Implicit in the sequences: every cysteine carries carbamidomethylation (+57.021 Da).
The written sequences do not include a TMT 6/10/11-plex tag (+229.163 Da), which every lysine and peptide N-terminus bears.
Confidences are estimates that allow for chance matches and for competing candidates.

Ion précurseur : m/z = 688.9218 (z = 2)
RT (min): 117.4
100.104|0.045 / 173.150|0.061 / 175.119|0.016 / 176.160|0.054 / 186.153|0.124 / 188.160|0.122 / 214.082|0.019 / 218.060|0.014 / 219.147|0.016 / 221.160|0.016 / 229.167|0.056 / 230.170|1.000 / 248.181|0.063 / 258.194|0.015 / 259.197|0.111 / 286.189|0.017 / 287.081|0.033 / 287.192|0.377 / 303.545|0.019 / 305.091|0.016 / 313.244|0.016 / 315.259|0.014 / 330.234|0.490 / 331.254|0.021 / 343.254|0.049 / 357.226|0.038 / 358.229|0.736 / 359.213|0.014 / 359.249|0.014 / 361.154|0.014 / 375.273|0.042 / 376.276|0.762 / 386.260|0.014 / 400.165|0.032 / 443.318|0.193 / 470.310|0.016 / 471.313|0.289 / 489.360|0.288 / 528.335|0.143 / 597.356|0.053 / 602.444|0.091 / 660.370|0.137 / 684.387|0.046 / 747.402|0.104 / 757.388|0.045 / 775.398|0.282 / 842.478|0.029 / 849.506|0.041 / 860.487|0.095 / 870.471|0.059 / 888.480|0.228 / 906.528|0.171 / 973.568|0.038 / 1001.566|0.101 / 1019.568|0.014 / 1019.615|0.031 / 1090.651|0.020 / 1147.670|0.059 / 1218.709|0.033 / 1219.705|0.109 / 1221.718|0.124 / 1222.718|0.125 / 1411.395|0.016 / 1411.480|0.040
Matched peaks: 230.170 intact tag, 376.276 y1, 358.229 b2, 330.234 a2, 287.192 b1, 471.313 b3, 489.360 y2, 775.398 b6, 888.480 b7, 443.318 a3, 906.528 y6, 528.335 b4, 259.197 a1, 747.402 a6, 1001.566 b8, 860.487 a7, 602.444 y3, 870.471 b7-18, 757.388 b6-18, 849.506 y5, 973.568 a8, 287.081 int(GCS-18), 1019.615 y7, 1090.651 y8, 305.091 int(GCS), 359.249 y1-17, 218.060 int(GC), 361.154 int(CSL)
Candidates, best first:
#1 GAIGCSLIK, 0.99
Mods: only the fixed ones
Formula: C55[13C]8H111N13[15N]2O16S
Precursor error: +2.0 ppm
Intensity explained: 77%
Observed mass: 1375.829 Da

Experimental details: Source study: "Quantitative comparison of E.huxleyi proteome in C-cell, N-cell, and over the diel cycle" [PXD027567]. The sample analysed here came from Emiliania huxleyi. Digested with trypsin. Tandem mass spectra were obtained on Q Exactive HF by means of HCD fragmentation.